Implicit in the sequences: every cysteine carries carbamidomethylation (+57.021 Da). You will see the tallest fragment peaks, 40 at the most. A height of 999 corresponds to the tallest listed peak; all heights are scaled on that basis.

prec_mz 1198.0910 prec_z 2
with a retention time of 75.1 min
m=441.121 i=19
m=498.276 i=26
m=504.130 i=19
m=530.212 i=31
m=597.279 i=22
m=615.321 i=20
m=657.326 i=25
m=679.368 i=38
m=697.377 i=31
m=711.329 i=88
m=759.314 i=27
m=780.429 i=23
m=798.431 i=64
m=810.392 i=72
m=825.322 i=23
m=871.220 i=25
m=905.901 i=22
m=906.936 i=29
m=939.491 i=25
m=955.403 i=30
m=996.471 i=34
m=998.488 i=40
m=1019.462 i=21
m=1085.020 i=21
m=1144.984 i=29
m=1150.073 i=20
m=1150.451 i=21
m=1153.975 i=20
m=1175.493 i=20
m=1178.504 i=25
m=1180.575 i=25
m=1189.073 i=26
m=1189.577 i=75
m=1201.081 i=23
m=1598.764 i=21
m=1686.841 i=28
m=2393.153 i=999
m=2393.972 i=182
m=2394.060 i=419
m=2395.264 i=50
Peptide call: EVIQQVTGTDTNIWVGGYDATK (confidence 90%)
Mods: none
Elemental formula: C105H163N27O37
Calculated monoisotopic mass: 2394.1703 Da
Error: -1.2 ppm
Explained intensity: 18%
Bonds covered: 6 of 21
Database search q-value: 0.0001
Precursor neutral mass: 2394.167 Da
Order not shown by the fragments: E1-V6, G8-I13, Y18-K22
Annotated peaks:
597.279  y5
711.329  y7
810.392  y8
996.471  y9
697.377  b6
798.431  b7
679.368  b6-H2O
780.429  b7-H2O
939.491  b9-NH3
1189.073  precursor-H2O^2
1189.577  precursor-NH3^2

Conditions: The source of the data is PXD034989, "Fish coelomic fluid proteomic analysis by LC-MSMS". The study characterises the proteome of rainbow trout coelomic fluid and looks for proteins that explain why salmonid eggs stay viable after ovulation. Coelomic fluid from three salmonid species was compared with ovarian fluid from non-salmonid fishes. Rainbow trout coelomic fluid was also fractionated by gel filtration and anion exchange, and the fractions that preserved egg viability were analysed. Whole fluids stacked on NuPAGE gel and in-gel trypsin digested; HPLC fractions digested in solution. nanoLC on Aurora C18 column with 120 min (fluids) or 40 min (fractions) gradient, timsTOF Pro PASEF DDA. Proteins were subjected to digestion with trypsin. Acquisition instrument: timsTOF Pro.